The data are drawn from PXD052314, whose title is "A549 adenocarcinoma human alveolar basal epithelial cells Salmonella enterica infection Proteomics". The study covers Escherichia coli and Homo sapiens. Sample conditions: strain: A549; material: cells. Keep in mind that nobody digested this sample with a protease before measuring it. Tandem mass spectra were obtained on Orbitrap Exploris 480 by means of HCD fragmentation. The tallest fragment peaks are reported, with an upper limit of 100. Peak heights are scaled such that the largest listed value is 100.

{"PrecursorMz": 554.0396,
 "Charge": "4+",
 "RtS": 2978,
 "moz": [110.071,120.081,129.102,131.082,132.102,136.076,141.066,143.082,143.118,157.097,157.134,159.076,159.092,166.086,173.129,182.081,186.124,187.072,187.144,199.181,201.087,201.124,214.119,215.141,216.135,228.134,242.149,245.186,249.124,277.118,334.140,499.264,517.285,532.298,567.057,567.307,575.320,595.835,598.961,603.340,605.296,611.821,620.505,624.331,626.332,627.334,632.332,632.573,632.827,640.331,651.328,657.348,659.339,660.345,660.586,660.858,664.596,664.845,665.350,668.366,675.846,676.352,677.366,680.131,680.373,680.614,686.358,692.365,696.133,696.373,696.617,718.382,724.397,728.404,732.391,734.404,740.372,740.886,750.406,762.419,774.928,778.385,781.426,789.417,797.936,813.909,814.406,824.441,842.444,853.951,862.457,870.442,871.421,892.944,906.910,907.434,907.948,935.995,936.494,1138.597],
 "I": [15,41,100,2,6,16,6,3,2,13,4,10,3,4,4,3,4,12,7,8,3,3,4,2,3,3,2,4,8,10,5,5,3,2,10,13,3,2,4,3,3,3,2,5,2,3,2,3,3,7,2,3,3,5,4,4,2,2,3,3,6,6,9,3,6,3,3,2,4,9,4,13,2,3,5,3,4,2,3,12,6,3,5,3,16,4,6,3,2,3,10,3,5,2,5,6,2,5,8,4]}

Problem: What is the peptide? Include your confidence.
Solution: {"GVGEFEAGISKNGQTREHALL": "99%"}

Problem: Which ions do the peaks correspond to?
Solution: 110.07 Imm-H | 120.08 Imm-F | 129.10 a2 | 132.10 y1 | 157.10 b2 | 159.08 internal-GE-CO | 173.13 internal-IS-CO | 186.12 a3 | 187.07 internal-GE | 201.09 internal-EA | 201.12 internal-IS | 214.12 b3 | 216.14 internal-SK | 242.15 internal-AGI | 245.19 y2 | 249.12 internal-EF-CO | 277.12 internal-EF | 334.14 internal-GEF | 532.30 y15+++ | 624.33 y17+++ | 668.37 y12-H2O++ | 677.37 y12++ | 686.36 y19+++ | 762.42 y14++ | 789.42 y15-NH3++ | 797.94 y15++ | 853.95 y16-NH3++ | 862.46 y16++ | 936.00 y17++ | 936.49 y17++ M+1 | 1138.60 y10

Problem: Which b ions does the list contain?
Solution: b2 and b3.

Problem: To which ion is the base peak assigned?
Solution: The peak at m/z 129.102 is the ion a2, which here means the first 2 residues (GV), charge 1+, minus CO.